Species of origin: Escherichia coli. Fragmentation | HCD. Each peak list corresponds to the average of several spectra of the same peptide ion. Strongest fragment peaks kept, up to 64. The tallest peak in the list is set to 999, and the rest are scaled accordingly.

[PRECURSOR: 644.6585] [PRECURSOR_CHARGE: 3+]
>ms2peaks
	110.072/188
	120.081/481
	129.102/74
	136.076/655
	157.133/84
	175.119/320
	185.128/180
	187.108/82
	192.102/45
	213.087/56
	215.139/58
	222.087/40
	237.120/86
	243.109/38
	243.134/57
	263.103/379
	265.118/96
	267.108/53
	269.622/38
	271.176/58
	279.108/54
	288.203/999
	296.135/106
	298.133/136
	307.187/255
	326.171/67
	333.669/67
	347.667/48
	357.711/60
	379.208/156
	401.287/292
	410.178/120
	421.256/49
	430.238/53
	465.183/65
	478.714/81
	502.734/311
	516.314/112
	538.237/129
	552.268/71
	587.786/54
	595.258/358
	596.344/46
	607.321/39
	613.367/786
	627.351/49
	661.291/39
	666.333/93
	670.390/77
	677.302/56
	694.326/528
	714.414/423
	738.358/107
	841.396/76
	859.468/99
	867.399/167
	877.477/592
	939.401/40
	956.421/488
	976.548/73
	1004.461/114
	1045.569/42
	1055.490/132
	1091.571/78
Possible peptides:
1. [+57.0215]-THNQGVFDVYTPDILR: 0.50
2. TH[+57.0215]NQGVFDVYTPDILR: 0.45
Organism: Escherichia coli
Identified fragments under the best match: Imm-H at 110.072, Imm-F at 120.081, Imm-Y at 136.076, y1 at 175.119, internal-PD at 213.087, internal-YT-28 at 237.120, internal-NQ at 243.109, internal-FD at 263.103, internal-YT at 265.118, b4(2+) at 269.622, y2-17 at 271.176, y2 at 288.203, b2 at 296.135, b5(2+) at 298.133, y5(2+) at 307.187, internal-PDI at 326.171, b6(2+) at 347.667, y6(2+) at 357.711, y3 at 401.287, b3 at 410.178, y7-18(2+) at 430.238, b8(2+) at 478.714, y4 at 516.314, b4 at 538.237, b5 at 595.258, y5-17 at 596.344, y5 at 613.367, a6 at 666.333, b6-17 at 677.302, b6 at 694.326, y6 at 714.414, b7 at 841.396, y7-18 at 859.468, y7 at 877.477, b8-17 at 939.401, b8 at 956.421, y8 at 976.548, b9 at 1055.490, y9 at 1091.571